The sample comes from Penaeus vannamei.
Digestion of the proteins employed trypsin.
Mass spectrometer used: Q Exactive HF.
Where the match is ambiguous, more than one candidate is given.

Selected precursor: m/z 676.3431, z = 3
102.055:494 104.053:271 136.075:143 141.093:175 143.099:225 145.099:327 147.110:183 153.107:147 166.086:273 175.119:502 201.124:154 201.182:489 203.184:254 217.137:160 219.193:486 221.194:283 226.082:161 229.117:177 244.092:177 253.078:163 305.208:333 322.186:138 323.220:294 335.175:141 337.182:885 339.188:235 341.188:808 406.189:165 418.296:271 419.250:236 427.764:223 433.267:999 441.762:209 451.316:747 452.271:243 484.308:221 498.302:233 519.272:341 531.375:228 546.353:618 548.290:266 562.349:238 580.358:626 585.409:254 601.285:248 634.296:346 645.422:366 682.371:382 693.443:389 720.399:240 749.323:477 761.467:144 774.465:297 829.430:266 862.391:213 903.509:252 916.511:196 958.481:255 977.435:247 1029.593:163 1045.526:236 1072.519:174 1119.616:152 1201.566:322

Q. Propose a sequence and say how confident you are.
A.
1. [iTRAQ8plex]-QLVEEFDLDDLC[Carbamidomethyl]AR (99%)

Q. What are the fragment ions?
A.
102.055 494 imm. E
104.053 271 ?
136.075 143 ?
141.093 175 ?
143.099 225 ?
145.099 327 ?
147.110 183 ?
153.107 147 ?
166.086 273 ?
175.119 502 y1
201.124 154 ?
201.182 489 ?
203.184 254 ?
217.137 160 ?
219.193 486 ?
221.194 283 ?
226.082 161 ?
229.117 177 ?
244.092 177 ?
253.078 163 ?
305.208 333 ?
322.186 138 ?
323.220 294 ?
335.175 141 ?
337.182 885 ?
339.188 235 ?
341.188 808 ?
406.189 165 y3
418.296 271 ?
419.250 236 ?
427.764 223 ?
433.267 999 b1
441.762 209 ?
451.316 747 ?
452.271 243 ?
484.308 221 ?
498.302 233 ?
519.272 341 y4
531.375 228 ?
546.353 618 b2
548.290 266 ?
562.349 238 ?
580.358 626 ?
585.409 254 ?
601.285 248 ?
634.296 346 y5
645.422 366 b3
682.371 382 ?
693.443 389 ?
720.399 240 ?
749.323 477 y6
761.467 144 ?
774.465 297 b4
829.430 266 ?
862.391 213 ?
903.509 252 b5
916.511 196 ?
958.481 255 ?
977.435 247 y8
1029.593 163 ?
1045.526 236 ?
1072.519 174 ?
1119.616 152 ?
1201.566 322 ?